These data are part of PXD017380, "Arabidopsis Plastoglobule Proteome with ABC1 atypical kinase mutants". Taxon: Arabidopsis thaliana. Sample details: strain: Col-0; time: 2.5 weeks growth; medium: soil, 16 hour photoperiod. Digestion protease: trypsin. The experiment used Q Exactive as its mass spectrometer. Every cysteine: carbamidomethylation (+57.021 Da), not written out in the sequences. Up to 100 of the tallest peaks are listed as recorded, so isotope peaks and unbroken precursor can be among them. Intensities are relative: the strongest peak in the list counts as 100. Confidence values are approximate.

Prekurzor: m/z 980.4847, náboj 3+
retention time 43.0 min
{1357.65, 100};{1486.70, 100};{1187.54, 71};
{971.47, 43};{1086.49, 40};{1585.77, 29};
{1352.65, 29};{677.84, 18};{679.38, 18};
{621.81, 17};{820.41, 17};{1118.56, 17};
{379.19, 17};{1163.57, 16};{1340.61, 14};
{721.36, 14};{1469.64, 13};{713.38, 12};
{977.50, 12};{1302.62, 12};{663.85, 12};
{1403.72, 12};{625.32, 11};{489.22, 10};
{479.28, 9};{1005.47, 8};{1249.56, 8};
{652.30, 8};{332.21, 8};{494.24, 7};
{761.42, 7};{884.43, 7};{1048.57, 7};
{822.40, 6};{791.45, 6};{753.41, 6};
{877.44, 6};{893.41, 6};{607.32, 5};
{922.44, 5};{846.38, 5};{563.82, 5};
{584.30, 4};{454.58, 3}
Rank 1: HVLGW[+31.9898]KPEFDLVEGLTDSYNLDFGR (0.85)
Intensity explained: 65%
Bond coverage: 13 of 24
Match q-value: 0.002
Residues whose order the peaks leave open: H1-W5, P7-L11, D22-R25
Marked peaks:
  494.24 y_4
  607.32 y_5
  721.36 y_6
  884.43 y_7
  971.47 y_8
  1086.49 y_9
  1187.54 y_10
  1357.65 y_12
  1486.70 y_13
  1585.77 y_14
  625.32 b_5
  753.41 b_6
  677.84 b_11^2
  820.41 b_14^2
  1340.61 y_12-NH3
  1469.64 y_13-NH3
  332.21 b_3-H2O